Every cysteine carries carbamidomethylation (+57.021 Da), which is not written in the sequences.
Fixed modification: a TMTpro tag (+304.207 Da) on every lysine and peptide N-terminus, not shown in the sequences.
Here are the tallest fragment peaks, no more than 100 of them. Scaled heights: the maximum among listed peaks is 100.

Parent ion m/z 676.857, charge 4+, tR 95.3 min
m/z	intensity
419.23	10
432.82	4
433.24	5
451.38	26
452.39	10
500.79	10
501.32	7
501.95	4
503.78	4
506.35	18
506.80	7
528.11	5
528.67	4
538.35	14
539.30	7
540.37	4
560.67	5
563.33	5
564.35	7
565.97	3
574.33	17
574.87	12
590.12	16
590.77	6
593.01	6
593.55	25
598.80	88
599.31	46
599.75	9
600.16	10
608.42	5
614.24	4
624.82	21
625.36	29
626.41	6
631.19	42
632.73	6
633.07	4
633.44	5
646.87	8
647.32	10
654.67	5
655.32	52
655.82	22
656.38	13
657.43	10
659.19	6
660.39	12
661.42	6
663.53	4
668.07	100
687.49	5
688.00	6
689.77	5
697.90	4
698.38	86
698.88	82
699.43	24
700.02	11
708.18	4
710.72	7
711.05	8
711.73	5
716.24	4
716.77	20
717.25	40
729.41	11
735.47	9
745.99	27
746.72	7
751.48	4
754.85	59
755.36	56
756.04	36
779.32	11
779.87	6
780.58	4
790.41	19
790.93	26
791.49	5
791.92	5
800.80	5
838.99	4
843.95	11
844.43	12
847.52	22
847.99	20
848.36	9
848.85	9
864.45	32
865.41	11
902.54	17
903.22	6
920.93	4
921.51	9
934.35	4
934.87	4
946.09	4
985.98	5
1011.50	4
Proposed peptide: LTSEEFNAIFTFYDKDR, 99%
Modified residues: only the fixed ones
Elemental formula: C112[13C]14H188N24[15N]4O37
Monoisotopic mass: 2703.4041 Da
Backbone bonds with an ion: 7 of 16
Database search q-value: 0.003
Order not fixed by the main ion series: L1-E4, F10-T11, F12-R17
Fragment assignments:
598.80: b8^2
698.38: y8^2
754.85: y9^2
655.32: b9^2
864.45: b5
847.52: y11^2
790.41: y10^2
865.41: b5 M+1
779.32: b11^2
735.47: b4
1011.50: b6

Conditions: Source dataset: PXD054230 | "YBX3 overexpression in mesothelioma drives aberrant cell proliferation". Organism(s): Homo sapiens. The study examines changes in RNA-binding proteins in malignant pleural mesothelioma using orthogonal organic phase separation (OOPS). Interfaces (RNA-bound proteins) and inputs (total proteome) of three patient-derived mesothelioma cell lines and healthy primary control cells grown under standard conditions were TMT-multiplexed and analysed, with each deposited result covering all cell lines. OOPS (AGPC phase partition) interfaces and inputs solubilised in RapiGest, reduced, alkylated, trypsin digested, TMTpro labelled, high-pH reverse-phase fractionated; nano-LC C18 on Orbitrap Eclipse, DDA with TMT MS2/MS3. Sample details: material: cultured cells; mixed conditions: mesothelioma patient-derived cell lines 7T, 8T, 13T and healthy primary control cells. Proteins were cut into peptides with trypsin. Fragmented by CID. The fragment scans are low resolution (about ±0.5 m/z).